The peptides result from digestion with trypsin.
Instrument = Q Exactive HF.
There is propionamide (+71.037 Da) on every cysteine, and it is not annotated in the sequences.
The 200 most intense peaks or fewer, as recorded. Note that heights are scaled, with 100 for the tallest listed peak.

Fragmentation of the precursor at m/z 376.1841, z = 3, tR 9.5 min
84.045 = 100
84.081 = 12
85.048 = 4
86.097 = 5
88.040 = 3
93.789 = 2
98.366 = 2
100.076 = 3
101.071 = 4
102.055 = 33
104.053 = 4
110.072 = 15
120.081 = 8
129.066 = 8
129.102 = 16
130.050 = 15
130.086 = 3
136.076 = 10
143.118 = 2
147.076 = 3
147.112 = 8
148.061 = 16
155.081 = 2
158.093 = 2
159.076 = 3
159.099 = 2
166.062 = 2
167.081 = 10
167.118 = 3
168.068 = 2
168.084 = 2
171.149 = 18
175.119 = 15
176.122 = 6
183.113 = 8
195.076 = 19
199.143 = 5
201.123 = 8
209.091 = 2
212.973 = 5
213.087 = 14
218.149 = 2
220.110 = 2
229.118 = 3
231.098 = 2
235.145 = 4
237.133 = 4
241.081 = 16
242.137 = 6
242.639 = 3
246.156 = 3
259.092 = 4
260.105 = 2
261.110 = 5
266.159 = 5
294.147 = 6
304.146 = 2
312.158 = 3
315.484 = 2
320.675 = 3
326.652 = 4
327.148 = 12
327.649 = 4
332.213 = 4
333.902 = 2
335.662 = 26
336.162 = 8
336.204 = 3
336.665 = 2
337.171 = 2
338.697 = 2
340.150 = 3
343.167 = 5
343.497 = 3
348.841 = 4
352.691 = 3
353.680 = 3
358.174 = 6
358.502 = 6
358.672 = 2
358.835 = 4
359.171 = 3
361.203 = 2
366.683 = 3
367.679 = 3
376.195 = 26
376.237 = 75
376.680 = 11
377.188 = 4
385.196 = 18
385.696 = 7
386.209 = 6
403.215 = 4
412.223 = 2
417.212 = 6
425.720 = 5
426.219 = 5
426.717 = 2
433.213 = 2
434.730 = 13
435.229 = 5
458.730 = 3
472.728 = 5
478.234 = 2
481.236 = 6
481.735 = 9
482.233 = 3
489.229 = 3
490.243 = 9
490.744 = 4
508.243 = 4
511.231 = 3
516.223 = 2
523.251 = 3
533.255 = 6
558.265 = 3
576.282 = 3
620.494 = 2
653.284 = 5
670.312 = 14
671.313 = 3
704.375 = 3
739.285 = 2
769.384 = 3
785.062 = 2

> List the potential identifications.
  EEVVHKEQE (99%)

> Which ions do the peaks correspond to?
84.045 = imm E-H2O | 84.081 = imm K-NH3 | 85.048 = imm E-H2O M+1 | 101.071 = imm Q | 102.055 = a1 | 110.072 = imm H | 130.050 = y1-H2O | 148.061 = y1 | 231.098 = a2 | 241.081 = b2-H2O | 259.092 = b2 | 326.652 = y5-H2O++ | 327.148 = y5-NH3++ | 327.649 = y5-NH3++ M+1 | 335.662 = y5++ | 336.162 = y5++ M+1 | 336.204 = internal VVH | 336.665 = y5++ M+2 | 340.150 = b3-H2O | 352.691 = b6-H2O++ | 385.196 = y6++ | 385.696 = y6++ M+1 | 417.212 = b7-H2O++ | 425.720 = y7-H2O++ | 426.219 = y7-H2O++ M+1 | 426.717 = y7-H2O++ M+2 | 434.730 = y7++ | 435.229 = y7++ M+1 | 481.236 = b8-H2O++ | 481.735 = b8-NH3++ | 482.233 = b8-NH3++ M+1 | 490.243 = b8++ | 490.744 = b8++ M+1 | 533.255 = y4 | 576.282 = b5-H2O | 653.284 = y5-NH3 | 670.312 = y5 | 671.313 = y5 M+1 | 704.375 = b6-H2O | 769.384 = y6

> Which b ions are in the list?
b2 and b8.

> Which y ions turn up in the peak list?
y1, y4, y5, y6 and y7.

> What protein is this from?
Eukaryotic translation initiation factor 4H (EIF4H, Q1JPH6), residues 220 to 228; the same sequence is also encoded elsewhere (other genes: 1).

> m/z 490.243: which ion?
m/z: 490.243 | Ion: b8++ | Description: the first 8 residues (EEVVHKEQ), charge 2+